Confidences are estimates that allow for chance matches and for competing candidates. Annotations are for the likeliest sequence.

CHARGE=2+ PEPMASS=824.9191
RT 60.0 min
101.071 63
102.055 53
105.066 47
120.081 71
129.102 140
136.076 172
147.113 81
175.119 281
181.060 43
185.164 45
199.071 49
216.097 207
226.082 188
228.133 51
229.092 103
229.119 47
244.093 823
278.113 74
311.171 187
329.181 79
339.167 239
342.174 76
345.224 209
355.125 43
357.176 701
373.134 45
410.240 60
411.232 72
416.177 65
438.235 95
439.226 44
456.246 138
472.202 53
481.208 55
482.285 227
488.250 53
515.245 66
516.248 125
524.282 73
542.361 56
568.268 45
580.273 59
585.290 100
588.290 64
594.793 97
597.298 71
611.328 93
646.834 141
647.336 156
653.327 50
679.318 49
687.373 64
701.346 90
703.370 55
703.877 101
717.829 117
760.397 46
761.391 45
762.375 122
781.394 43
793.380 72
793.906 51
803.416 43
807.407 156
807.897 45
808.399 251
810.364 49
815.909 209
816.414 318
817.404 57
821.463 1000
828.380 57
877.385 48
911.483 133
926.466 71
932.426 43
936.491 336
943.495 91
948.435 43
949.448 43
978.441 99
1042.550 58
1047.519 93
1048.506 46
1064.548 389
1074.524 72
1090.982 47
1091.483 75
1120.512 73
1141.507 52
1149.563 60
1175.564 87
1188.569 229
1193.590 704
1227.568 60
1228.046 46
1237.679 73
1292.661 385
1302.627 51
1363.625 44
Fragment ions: {"y1 +R": 175.12, "y3 +GI": 345.22, "y4 +H": 482.29, "y5 +E": 611.33, "y7 +PL": 821.46, "y7^2+": 411.23, "y8 +D": 936.49, "y9 +Q": 1064.55, "y10 +E": 1193.59, "y10^2+": 597.30, "y11 +V": 1292.66, "y11^2+": 646.83, "y12^2+ +I": 703.37, "y13^2+ +N": 760.40, "b2 +EN": 244.09, "b3 +I": 357.18, "b4 +V": 456.25, "b5 +E": 585.29, "b7 +QD": 828.38, "y9-17": 1047.52, "y10-18^2+": 588.29, "b2-18": 226.08, "b3-18": 339.17, "b4-18": 438.24, "b5-17": 568.27, "b7-18": 810.36, "a1": 102.06, "a2": 216.10, "a3": 329.18, "precursor-18^2+": 815.91, "precursor-17^2+": 816.41, "int. NI": 228.13, "int. VE": 229.12, "int. EQD-18": 355.13, "int. EQD": 373.13, "int. VEQD": 472.20, "Imm-Q": 101.07, "y11^2+ isotope": 647.34}
Best candidate: ENIVEQDPLEHGIR (prob. 99%)
PTMs: none; Elemental formula: C70H113N21O25; Calculated monoisotopic mass: 1647.8216 Da; Mass error: +1.2 ppm; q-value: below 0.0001; Protein match: 3-dehydroquinate synthase (aroB, A0A415NCG9); Protein's organism: Bacteroides intestinalis; Precursor neutral mass: 1647.824 Da

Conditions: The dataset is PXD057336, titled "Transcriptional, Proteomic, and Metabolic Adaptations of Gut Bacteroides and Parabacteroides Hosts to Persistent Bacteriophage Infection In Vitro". The digest was prepared with trypsin. The peptide ions were fragmented by HCD; the mass spectrometer was Orbitrap Exploris 480.